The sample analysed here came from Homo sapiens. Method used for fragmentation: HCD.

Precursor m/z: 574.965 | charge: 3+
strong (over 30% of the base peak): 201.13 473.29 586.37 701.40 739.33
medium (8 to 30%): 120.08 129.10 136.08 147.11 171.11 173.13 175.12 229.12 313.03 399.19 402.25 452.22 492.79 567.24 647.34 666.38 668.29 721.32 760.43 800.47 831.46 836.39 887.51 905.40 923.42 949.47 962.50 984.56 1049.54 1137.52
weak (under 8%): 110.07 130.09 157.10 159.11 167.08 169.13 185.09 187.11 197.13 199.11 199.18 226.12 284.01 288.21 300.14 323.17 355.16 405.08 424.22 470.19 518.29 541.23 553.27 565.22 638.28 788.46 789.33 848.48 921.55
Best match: TPPQEDAPSVDIANIR
Chance of being right: 99%
Explained intensity: 70%; Bond coverage: 13 of 15; Source protein: Transketolase (TKT, P29401); Position in protein: 287-302; Observed mass: 1721.873 Da; Stretches of unproven order: T1-P2, P3-Q4
Assignments:
  157.10 internal PS-CO
  159.11 internal SV-CO
  167.08 internal PS-H2O
  171.11 a2
  175.12 y1
  185.09 internal PS
  187.11 internal SV
  199.11 b2
  201.13 internal DI-CO
  226.12 internal PQ
  229.12 internal DI
  288.21 y2
  323.17 internal PPQ
  355.16 internal PQE
  399.19 internal PSVD
  402.25 y3
  424.22 b4
  452.22 internal PPQE
  470.19 internal PQED
  473.29 y4
  541.23 internal PQEDA
  553.27 b5
  567.24 internal PPQED
  586.37 y5
  638.28 internal PPQEDA
  668.29 b6
  701.40 y6
  721.32 b7-H2O
  739.33 b7
  800.47 y7
  836.39 b8
  887.51 y8
  905.40 b9-H2O
  923.42 b9
  984.56 y9
  1137.52 b11